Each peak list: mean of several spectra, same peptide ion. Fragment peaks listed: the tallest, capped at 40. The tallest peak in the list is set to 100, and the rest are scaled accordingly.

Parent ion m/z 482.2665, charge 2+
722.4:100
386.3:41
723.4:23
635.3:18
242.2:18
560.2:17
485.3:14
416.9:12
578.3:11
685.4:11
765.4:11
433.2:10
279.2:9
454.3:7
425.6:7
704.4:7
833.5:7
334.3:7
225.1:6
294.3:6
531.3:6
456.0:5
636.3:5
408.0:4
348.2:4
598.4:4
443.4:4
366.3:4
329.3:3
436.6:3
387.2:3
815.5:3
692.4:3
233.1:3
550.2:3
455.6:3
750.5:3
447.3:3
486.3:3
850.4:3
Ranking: {"IQSGGFNLK": "99%"}
PTMs: none
Monoisotopic mass: 962.5185 Da
Cleavages seen: 5 of 8
Species: Escherichia coli
What each peak is: b2-NH3+ 225.1, b2+ 242.2, b3+ 329.3, b4+ 386.3, b4+ isotope 387.2, y8-H2O++ 416.9, b5+ 443.4, y5+ 578.3, y6+ 635.3, y6+ isotope 636.3, y7+ 722.4, y7+ isotope 723.4, y8-NH3+ 833.5, y8+ 850.4

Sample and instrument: Organism: Escherichia coli. The fragments were produced by CID. Fragments were measured at unit resolution, so match them within 0.5 m/z.